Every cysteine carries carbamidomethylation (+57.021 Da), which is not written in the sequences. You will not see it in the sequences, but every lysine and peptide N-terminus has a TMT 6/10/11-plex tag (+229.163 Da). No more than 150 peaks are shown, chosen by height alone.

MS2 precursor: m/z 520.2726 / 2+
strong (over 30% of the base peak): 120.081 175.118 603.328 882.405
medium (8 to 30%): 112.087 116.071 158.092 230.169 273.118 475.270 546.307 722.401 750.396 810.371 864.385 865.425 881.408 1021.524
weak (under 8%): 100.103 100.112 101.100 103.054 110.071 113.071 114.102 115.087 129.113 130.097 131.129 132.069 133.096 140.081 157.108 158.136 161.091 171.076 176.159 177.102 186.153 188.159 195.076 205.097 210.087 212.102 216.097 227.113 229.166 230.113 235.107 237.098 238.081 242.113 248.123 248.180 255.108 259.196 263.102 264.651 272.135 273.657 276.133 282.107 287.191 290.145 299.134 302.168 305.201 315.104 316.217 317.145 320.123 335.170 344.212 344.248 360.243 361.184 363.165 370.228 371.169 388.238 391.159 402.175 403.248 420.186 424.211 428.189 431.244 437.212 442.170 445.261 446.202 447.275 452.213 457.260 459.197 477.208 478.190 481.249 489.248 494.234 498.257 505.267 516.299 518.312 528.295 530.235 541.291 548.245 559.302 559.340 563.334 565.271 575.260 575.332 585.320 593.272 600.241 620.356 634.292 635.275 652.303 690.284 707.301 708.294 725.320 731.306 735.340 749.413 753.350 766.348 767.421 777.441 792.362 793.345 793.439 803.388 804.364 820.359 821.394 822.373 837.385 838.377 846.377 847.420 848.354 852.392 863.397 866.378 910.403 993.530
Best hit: GTSAGFDR - firm
Molecular formula: C41[13C]4H71N12[15N]O15 | Mass error: +0.9 ppm | Share of listed intensity explained: 65% | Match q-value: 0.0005 | Order taken from the database: none
Ions assigned:
y(1)	175.118
y(2)	290.145
y(3)	437.212
y(4)	494.234
y(5)	565.271
y(6)	652.303
y(7)	753.350
b(1)	287.191
b(2)	388.238
b(3)	475.270
b(4)	546.307
b(5)	603.328
b(6)	750.396
b(7)	865.425
y(1)-H2O	157.108
y(1)-NH3	158.092
y(2)-H2O	272.135
y(2)-NH3	273.118
y(3)-NH3	420.186
y(4)-NH3	477.208
y(5)-NH3	548.245
y(6)-H2O	634.292
y(6)-NH3	635.275
y(7)-H2O	735.340
b(2)-H2O	370.228
b(3)-H2O	457.260
b(4)-H2O	528.295
b(5)-H2O	585.320
b(7)-H2O	847.420
a(1)	259.196
a(2)	360.243
a(3)	447.275
a(4)	518.312
a(5)	575.332
a(6)	722.401
internal-GF-CO	177.102
internal-GF	205.097
internal-SAG	216.097
internal-FD-CO	235.107
internal-FD	263.102
internal-AGF	276.133
internal-TSAG	317.145
internal-GFD	320.123
internal-SAGF	363.165
internal-AGFD	391.159
Imm-R-NH3	112.087
Imm-F	120.081
Imm-R	129.113
tag ion	230.169

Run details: The material is from Nematostella vectensis. Sample details: material: decellularized mesoglea (extracellular matrix). Digestion enzyme: trypsin. Instrument | Q Exactive.